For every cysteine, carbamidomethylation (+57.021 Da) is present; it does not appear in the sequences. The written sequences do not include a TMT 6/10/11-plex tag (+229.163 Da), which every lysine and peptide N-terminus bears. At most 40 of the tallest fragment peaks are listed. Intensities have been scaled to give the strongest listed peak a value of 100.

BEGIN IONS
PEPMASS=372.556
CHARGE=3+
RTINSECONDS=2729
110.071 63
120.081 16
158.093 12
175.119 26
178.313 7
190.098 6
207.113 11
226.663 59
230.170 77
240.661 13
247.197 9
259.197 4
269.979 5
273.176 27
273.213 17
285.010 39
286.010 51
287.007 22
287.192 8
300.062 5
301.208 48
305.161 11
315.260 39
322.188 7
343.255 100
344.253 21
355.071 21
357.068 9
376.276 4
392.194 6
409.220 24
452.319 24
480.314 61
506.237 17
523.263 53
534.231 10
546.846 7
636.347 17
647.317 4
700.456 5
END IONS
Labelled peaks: 110.07 [immonium H] | 120.08 [immonium F] | 158.09 [y1-NH3] | 175.12 [y1] | 230.17 [tag ion] | 240.66 [b2^2] | 305.16 [y2-NH3] | 315.26 [a1] | 322.19 [y2] | 343.26 [b1] | 392.19 [y3-NH3] | 409.22 [y3] | 452.32 [a2] | 480.31 [b2] | 506.24 [y4-NH3] | 523.26 [y4] | 636.35 [y5]
Best hit: LHLNSFR
Conf.: firm
Other candidates: none
PTMs: only the fixed ones
Theoretical neutral mass: 1114.6450 Da
Intensity explained: 59%
Bonds covered: 6 of 6
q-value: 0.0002
Stretches of unproven order: none

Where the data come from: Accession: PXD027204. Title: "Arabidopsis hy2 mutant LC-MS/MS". Species: Arabidopsis thaliana. Seedlings lysed in urea/SDS buffer, FASP digestion, TMT6 labelling, offline pre-fractionation on Ultimate 3000, nano-LC-MS/MS on Orbitrap Fusion Lumos with EASY-nLC; Proteome Discoverer 2.1 and Scaffold Q+. Experimental condition: strain: Col-4; material: seedlings; genotype: wild type; medium: half-strength Murashige and Skoog, 1% sucrose, agar; fraction: 5. Protease: trypsin. The fragmentation method was HCD, and the measurements were made on Orbitrap Fusion Lumos.